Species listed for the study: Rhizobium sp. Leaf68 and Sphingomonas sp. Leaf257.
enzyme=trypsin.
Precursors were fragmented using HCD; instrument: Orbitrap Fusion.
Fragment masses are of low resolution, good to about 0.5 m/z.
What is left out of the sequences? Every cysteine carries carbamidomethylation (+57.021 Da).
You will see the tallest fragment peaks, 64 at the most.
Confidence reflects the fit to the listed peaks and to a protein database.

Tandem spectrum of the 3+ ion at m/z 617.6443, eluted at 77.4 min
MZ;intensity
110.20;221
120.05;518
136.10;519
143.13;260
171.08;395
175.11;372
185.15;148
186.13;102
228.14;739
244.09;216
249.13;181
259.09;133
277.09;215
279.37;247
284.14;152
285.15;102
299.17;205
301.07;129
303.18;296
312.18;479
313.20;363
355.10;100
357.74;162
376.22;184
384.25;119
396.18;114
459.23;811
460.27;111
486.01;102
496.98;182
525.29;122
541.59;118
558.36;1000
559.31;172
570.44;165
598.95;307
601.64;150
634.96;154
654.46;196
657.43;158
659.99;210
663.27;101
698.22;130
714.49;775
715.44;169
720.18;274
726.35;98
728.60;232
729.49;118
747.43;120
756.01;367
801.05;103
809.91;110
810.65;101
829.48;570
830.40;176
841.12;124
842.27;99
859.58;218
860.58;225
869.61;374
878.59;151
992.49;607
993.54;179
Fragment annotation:
y(1) +R	175.11
y(2) +H	312.18
y(3) +F	459.23
y(4) +V	558.36
y(5) +V	657.43
y(6) +G	714.49
y(6)++	357.74
y(7) +D	829.48
y(8) +Y	992.49
y(8)++	496.98
y(9)++ +F	570.44
y(10)++ +G	598.95
y(11)++ +E	663.27
y(13)++ +AN	756.01
y(15)++ +GL	841.12
y(16)++ +G	869.61
b(2) +IG	171.08
b(3) +G	228.14
b(9)	859.58
a(2)	143.13
a(5)	384.25
immonium H	110.20
immonium F	120.05
immonium Y	136.10
y(3) iso1	460.27
y(4) iso1	559.31
y(6) iso1	715.44
y(7) iso1	830.40
y(8) iso1	993.54
Best match: IGGLANEGFYDGVVFHR
Probability correct: 99%
Calculated mass: 1849.9111 Da
Bond coverage: 15 of 16
Residues whose order the peaks leave open: A5-N6